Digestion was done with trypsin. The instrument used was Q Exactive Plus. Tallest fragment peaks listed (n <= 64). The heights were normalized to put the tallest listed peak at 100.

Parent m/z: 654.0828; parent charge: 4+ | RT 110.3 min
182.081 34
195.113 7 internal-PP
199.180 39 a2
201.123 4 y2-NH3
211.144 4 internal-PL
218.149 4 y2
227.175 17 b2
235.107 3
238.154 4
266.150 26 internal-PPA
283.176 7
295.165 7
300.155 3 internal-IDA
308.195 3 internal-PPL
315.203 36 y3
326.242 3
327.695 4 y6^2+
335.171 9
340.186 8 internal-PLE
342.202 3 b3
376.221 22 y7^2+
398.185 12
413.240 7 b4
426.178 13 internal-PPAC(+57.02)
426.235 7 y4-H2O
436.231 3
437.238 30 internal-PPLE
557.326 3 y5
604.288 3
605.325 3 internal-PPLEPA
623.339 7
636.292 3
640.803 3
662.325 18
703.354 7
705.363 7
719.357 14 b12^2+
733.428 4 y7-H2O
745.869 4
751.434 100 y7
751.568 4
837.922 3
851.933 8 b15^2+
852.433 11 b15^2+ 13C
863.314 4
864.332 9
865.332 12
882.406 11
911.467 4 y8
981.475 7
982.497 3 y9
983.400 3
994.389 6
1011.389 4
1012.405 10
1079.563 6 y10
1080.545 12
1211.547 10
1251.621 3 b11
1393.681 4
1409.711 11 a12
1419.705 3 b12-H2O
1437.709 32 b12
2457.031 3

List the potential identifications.
LIDALESHRDTWPPAC(+57.02)PPLEPAK
ID confidence: high, 99%